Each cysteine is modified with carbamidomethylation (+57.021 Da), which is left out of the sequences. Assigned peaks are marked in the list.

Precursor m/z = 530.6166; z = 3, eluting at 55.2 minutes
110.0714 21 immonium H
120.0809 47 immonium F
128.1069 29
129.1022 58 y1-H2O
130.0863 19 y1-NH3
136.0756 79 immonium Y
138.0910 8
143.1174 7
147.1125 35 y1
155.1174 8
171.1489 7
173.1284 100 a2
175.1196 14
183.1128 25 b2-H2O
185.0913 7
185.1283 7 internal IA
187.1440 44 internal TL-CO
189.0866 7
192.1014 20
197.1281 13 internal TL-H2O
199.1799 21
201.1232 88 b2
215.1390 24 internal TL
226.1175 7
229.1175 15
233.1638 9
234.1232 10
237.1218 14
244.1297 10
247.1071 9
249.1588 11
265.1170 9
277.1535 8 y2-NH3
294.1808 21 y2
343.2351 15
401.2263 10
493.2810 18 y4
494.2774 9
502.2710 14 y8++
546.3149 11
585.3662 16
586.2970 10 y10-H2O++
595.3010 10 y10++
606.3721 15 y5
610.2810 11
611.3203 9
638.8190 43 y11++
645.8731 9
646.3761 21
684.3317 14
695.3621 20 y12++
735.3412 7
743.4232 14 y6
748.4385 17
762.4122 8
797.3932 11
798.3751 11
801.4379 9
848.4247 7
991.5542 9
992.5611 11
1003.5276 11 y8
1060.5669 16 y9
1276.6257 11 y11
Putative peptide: VTLSEGPYHIAQFK - firm
Mods: none
Calculated mass: 1588.8249 Da
Error: +1.9 ppm
Cleavages seen: 10 of 13
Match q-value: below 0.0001
Precursor neutral mass: 1588.828 Da

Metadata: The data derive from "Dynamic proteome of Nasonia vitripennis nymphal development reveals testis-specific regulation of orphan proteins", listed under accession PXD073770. Sampled organism(s): Nasonia vitripennis. Proteins were subjected to digestion with trypsin. Instrument for these spectra: Q Exactive HF.